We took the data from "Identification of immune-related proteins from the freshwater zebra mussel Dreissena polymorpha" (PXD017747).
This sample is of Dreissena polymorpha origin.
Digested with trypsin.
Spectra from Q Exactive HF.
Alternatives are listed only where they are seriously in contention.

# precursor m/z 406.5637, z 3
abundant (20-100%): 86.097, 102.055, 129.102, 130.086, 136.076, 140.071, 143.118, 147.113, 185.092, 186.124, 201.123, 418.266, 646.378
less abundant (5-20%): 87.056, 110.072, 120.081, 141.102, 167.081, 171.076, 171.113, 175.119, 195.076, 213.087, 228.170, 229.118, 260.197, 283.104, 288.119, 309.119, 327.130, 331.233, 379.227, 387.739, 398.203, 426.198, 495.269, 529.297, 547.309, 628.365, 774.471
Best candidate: ETNVKVESAIK
Confidence: leaning
Other candidates: ETNVKVESALK (doubtful)
Leucine and isoleucine cannot be told apart here.
Ions assigned (best match): 147.113 y1 +K, 260.197 y2 +I, 331.233 y3 +A, 418.266 y4 +S, 547.309 y5 +E, 646.378 y6 +V, 774.471 y7 +K, 387.739 y7^2, 129.102 y1-H2O, 130.086 y1-NH3, 201.123 y4-NH3^2, 529.297 y5-H2O, 628.365 y6-H2O, 379.227 y7-NH3^2, 213.087 b2-H2O, 327.130 b3-H2O, 426.198 b4-H2O, 102.055 a1, 228.170 int. VK, 229.118 int. VE, 288.119 int. ESA, 86.097 imm(L/I), 87.056 imm(N)